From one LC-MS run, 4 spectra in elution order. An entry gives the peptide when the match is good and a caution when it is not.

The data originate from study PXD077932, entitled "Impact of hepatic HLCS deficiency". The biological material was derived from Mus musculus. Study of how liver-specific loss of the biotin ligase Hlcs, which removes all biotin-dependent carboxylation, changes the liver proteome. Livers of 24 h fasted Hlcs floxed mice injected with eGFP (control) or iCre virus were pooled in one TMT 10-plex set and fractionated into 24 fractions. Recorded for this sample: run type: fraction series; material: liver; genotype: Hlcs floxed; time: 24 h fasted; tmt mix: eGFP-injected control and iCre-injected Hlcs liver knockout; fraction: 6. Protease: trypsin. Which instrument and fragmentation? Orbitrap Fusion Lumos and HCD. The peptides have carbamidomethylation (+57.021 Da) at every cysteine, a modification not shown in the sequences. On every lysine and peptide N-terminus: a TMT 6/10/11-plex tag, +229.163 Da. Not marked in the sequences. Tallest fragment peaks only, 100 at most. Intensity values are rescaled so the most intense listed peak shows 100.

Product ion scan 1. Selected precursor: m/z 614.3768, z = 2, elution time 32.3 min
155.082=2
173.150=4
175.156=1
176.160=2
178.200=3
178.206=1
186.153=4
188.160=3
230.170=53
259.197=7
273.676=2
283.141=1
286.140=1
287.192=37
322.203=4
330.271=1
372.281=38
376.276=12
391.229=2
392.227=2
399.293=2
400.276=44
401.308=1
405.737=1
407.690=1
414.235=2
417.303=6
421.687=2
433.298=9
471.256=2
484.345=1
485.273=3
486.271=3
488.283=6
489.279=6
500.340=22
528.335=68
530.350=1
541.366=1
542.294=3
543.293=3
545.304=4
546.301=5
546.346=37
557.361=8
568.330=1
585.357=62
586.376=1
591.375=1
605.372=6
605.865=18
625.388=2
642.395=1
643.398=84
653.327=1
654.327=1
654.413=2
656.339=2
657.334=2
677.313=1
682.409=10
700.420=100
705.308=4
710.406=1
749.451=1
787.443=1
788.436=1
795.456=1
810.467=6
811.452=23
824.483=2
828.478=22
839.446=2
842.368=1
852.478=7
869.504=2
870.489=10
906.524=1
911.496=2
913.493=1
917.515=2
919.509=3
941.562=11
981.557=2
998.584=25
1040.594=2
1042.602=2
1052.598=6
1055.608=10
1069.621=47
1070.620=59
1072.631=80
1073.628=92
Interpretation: GLPSGGPGK
Probability: 0.50
Competing matches: none found
Ion assignments: 230.170: intact tag | 259.197: a1 | 287.192: b1 | 372.281: a2 | 376.276: y1 | 400.276: b2 | 405.737: y7-H2O 2+ | 433.298: y2 | 530.350: y3 | 605.372: precursor-H2O 2+ | 605.865: precursor-NH3 2+ | 795.456: b7 | 810.467: y7-H2O | 811.452: y7-NH3 | 824.483: a8 | 828.478: y7 | 852.478: b8 | 941.562: y8

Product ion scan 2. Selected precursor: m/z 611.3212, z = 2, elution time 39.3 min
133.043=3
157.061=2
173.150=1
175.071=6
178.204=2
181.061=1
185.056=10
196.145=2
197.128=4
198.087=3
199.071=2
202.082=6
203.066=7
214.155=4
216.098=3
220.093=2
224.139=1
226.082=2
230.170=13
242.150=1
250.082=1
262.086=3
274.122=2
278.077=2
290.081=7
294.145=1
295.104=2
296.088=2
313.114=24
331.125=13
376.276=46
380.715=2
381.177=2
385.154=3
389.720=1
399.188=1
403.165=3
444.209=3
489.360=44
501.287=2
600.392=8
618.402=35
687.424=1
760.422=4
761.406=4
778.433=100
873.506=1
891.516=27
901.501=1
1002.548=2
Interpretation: no reliable match

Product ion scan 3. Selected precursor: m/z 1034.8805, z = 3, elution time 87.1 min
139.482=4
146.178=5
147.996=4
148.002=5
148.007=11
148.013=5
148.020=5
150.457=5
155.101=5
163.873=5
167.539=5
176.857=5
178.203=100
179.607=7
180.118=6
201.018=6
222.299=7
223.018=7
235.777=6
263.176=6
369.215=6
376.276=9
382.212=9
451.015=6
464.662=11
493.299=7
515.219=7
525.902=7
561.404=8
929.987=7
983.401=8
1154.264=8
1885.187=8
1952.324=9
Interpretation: unknown

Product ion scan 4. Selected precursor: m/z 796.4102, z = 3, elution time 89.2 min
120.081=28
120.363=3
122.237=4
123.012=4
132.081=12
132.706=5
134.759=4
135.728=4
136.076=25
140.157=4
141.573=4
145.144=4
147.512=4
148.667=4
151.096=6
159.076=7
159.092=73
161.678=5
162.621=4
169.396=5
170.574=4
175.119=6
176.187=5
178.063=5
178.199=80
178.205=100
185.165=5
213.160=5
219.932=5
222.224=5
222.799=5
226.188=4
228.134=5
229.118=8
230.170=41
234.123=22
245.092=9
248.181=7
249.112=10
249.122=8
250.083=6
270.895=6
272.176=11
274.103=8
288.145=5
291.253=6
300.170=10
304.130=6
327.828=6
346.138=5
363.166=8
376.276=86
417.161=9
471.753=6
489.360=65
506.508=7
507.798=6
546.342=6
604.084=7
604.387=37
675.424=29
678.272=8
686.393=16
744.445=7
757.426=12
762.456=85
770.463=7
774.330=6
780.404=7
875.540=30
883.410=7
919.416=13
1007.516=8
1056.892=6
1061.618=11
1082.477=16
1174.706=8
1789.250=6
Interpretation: unassigned